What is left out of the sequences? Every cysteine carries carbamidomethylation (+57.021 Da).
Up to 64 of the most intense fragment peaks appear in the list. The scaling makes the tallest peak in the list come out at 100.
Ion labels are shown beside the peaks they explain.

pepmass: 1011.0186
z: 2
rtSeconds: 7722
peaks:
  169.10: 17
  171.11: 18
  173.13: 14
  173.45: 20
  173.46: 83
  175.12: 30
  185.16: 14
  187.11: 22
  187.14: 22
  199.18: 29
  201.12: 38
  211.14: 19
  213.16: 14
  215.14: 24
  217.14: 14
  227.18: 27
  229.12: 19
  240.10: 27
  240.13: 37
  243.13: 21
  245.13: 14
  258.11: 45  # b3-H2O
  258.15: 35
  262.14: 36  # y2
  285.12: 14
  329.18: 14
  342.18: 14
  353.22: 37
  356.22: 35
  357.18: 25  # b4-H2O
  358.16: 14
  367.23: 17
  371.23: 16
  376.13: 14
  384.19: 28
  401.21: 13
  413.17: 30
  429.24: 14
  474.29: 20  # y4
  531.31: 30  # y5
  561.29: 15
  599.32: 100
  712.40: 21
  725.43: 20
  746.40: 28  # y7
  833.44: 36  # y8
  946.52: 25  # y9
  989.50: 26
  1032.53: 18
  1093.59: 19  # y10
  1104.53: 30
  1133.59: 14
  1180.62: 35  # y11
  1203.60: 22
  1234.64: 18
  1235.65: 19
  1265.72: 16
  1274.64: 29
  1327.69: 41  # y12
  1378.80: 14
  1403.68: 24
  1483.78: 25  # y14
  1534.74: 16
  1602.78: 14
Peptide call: TSSVYGVFSFLSSQGLVDK (confident)
Formula: C92H141N21O30 | Theoretical neutral mass: 2020.0153 Da | Intensity explained: 23% | Bonds covered: 10 of 18 | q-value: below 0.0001 | From protein: Helicase C-terminal domain protein (HMPREF0397_1790, D5RF05) | Residues: 159-177 | Species: Fusobacterium nucleatum | Neutral mass: 2020.023 Da | Order not fixed by the main ion series: T1-Y5, G6-V7, S13-Q14, L16-V17, D18-K19

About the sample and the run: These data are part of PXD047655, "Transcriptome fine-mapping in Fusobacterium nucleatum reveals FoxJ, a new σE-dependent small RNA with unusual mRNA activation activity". Sample origin: Fusobacterium nucleatum subsp. nucleatum ATCC 23726. Sample details: strain: ATCC 23726; material: cells; genome: NZ_CP028109.1. Digestion was done with trypsin. The fragmentation method was HCD, and the measurements were made on Orbitrap Fusion.